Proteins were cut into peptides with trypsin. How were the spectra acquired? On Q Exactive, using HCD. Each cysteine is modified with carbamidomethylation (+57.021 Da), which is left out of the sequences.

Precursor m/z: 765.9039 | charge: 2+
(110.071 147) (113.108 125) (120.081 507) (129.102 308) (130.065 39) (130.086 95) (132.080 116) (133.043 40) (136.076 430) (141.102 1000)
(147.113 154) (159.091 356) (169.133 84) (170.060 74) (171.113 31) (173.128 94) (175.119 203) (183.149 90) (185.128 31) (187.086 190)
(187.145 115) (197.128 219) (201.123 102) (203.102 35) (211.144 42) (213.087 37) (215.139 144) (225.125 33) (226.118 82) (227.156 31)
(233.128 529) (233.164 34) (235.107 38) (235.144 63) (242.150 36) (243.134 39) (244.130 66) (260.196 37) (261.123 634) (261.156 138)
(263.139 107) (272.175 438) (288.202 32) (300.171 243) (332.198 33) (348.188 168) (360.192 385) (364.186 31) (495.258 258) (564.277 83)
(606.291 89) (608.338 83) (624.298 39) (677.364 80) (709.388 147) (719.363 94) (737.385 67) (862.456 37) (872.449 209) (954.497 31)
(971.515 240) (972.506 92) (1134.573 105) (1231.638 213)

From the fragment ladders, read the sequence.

The precursor ion at m/z 765.9039 carries charge 2+, so its neutral mass is 1529.793 Da.

y ladder from the C-terminus, baseline water + proton = 19.018:
y1 147.113: +128.095 = K
y2 261.156: +114.043 = N
y3 348.188: +87.032 = S
y4 495.258: +147.070 = F
y5 608.338: +113.080 = L/I
y6 709.388: +101.050 = T
y7 872.449: +163.061 = Y
y8 971.515: +99.066 = V
y9 1134.573: +163.058 = Y
y10 1231.638: +97.065 = P
What is left from the last y ion to MH+: 299.16 = a gap that could be L/I + W

Sequence with mass gaps: [299.16]PYVYTLFSNK. Read L as L or I.

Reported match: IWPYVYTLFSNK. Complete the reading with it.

Gap 299.16 -> IW (299.163)
Its calculated mass is 1529.792 Da, and the precursor gives 1529.793.

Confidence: 0.98
Fragment annotation:
120.081  imm(F)
129.102  y1-H2O
130.086  y1-NH3
136.076  imm(Y)
147.113  y1
159.091  imm(W)
244.130  y2-NH3
261.156  y2
272.175  a2
300.171  b2
348.188  y3
360.192  int(PYV)
364.186  int(VYT)
495.258  y4
608.338  y5
624.298  int(PYVYT)
709.388  y6
737.385  int(PYVYTL)
872.449  y7
954.497  y8-NH3
971.515  y8
1134.573  y9
1231.638  y10